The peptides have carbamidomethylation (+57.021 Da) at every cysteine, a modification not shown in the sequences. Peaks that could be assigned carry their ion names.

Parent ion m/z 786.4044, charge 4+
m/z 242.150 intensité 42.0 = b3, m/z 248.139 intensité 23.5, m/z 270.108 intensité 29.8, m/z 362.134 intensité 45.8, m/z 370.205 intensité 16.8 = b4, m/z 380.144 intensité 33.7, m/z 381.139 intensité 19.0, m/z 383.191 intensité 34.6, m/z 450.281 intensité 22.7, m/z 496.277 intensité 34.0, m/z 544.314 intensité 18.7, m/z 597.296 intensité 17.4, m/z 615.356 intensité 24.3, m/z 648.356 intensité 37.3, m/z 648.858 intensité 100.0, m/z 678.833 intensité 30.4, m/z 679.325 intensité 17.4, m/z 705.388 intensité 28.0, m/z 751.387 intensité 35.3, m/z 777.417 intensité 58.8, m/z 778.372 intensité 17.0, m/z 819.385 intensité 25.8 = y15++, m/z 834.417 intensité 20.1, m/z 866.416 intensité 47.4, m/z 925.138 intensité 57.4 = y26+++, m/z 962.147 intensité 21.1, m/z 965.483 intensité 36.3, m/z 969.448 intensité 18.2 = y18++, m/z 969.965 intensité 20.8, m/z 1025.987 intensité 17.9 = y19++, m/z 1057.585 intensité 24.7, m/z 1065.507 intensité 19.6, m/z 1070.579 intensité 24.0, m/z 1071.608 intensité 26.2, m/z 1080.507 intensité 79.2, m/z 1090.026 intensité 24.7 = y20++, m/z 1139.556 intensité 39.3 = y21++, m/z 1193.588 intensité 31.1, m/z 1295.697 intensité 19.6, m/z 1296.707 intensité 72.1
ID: AGIQPGDLIVQIDGKPTKGQSMTEAVDSMR
Confidence: uncertain, 60%
Measured neutral mass: 3141.588 Da

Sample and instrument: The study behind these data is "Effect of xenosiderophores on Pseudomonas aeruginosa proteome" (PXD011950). The sample derives from Pseudomonas aeruginosa PAO1. Proteins were proteolysed with trypsin. Acquisition instrument: Q Exactive.